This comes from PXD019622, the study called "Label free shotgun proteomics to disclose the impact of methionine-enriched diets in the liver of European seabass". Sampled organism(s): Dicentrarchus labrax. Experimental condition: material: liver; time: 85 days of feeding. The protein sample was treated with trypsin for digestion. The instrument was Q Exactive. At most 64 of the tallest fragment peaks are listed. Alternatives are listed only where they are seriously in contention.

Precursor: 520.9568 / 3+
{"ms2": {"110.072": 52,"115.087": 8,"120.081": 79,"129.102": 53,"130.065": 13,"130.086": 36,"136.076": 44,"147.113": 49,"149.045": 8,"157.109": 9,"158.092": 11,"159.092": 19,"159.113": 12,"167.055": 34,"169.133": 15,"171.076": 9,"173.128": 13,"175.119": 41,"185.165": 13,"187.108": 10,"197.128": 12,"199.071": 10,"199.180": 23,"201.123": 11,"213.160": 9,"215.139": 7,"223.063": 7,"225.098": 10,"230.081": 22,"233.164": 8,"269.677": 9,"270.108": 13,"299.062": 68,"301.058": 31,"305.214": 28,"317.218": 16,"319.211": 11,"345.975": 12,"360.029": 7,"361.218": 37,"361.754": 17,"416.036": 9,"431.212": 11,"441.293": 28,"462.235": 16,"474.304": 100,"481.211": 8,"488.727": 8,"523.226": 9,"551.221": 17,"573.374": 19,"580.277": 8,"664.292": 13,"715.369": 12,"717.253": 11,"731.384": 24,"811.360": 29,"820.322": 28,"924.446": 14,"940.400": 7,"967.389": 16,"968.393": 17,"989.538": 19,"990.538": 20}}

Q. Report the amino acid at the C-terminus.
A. Lysine [K].

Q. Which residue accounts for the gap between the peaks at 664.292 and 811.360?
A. The match is phenylalanine (F): gap 147.068, residue mass 147.068.

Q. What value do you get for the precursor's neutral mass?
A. That works out to 1559.849 Da: (m/z − 1.00728) × 3.

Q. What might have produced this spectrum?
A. RGVKPVIFSDWEK
Chance of being right: 99%

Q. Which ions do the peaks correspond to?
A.
120.081 → imm F
129.102 → y1-H2O
130.086 → y1-NH3
147.113 → y1
159.092 → imm W
269.677 → b5^2+
319.211 → b6^2+
441.293 → b4
462.235 → y3
664.292 → y5
811.360 → y6
924.446 → y7
Further peaks fit a co-eluting peptide: ESQSHPGDFVLSVR, 3+, precursor 519.93. Ions: y1 175.119, y3 361.218, y4 474.304, y5 573.374, y9 989.538